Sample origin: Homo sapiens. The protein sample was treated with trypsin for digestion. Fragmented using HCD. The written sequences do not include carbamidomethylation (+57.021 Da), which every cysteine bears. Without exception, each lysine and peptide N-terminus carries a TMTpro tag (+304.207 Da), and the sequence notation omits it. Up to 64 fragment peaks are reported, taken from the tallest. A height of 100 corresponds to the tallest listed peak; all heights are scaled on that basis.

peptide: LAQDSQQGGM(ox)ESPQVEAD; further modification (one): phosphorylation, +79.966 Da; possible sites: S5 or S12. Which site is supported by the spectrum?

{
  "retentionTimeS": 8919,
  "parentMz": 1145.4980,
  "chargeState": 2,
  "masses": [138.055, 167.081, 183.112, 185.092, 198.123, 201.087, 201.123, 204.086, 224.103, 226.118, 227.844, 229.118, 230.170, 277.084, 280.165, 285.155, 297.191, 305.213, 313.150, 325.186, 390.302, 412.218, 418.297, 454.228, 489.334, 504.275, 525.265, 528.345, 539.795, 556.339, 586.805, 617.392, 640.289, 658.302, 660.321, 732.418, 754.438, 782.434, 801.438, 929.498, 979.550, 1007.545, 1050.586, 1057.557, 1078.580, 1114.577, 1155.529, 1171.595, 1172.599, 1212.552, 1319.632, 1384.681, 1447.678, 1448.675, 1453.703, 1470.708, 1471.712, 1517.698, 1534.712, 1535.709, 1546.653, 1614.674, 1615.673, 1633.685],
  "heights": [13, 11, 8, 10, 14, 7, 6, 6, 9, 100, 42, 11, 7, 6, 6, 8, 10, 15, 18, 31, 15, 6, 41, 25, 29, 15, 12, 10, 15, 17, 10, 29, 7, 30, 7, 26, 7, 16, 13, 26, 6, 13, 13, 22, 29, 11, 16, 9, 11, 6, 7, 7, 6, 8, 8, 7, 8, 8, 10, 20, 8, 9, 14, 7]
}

The modification resides on S5; written in full, LAQDS(ph)QQGGM(ox)ESPQVEAD. The ions b7 at 1155.529 and b8 at 1212.552 fit S5 and not S12.

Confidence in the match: secure
Fragment ions: tag ion at 305.21, int. SPQ at 313.15, int. PQV at 325.19, a1 at 390.30, int. SPQV at 412.22, b1 at 418.30, int. PQVE at 454.23, b2 at 489.33, int. PQVEA at 525.27, b3 at 617.39, y6-H2O at 640.29, y6 at 658.30, b4 at 732.42, b5-H3PO4 at 801.44, b6-H3PO4 at 929.50, b7-H3PO4 at 1057.56, b8-H3PO4 at 1114.58, b7 at 1155.53, b9-H3PO4 at 1171.60, b9-H3PO4+i at 1172.60, b8 at 1212.55, b11-H3PO4 at 1447.68, b11-H3PO4+i at 1448.68, b12-H3PO4 at 1534.71, b12-H2O at 1614.67, b12-H2O+i at 1615.67